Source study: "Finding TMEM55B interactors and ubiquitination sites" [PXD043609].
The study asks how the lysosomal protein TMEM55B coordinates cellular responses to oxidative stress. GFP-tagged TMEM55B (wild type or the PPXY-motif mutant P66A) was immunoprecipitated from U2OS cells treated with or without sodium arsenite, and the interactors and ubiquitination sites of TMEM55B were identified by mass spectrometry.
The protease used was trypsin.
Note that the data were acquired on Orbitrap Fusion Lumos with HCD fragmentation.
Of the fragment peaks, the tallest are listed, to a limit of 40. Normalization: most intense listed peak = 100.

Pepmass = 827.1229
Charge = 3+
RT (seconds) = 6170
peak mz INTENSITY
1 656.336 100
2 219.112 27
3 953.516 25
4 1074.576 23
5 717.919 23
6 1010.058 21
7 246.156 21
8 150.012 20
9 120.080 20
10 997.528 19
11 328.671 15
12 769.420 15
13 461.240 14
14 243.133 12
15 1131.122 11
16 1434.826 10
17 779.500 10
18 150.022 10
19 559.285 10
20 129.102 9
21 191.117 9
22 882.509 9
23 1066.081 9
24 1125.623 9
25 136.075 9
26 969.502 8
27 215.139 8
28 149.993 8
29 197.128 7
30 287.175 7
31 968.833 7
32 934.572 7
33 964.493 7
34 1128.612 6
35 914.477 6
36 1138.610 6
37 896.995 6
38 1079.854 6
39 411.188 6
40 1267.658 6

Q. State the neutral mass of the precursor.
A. Applying (m/z − 1.00728) × 3 yields 2478.347 Da.

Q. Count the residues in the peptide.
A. Number of residues: 22.

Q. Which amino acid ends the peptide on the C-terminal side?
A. R = arginine.

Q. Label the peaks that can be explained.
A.
m/z 246.156: y2
m/z 559.285: y5
m/z 656.336: y6
m/z 328.671: y6^2
m/z 769.420: y7
m/z 882.509: y8
m/z 997.528: y9
m/z 1125.623: y10
m/z 1434.826: y13
m/z 717.919: y13^2
m/z 953.516: y17^2
m/z 1010.058: y18^2
m/z 1074.576: y19^2
m/z 1131.122: y20^2
m/z 219.112: b2
m/z 461.240: b4
m/z 191.117: a2
m/z 197.128: internal PV
m/z 215.139: internal IE-CO
m/z 243.133: internal IE
m/z 411.188: internal PPTD
m/z 120.080: imm. F

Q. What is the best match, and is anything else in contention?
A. FAIELNELDPVLKDLLPPTDAR
Confidence in the match: near certain, 99%

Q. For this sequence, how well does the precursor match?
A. m/z calculated: 827.1196. Resulting error: +4.0 ppm.

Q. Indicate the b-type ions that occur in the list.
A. b2 and b4.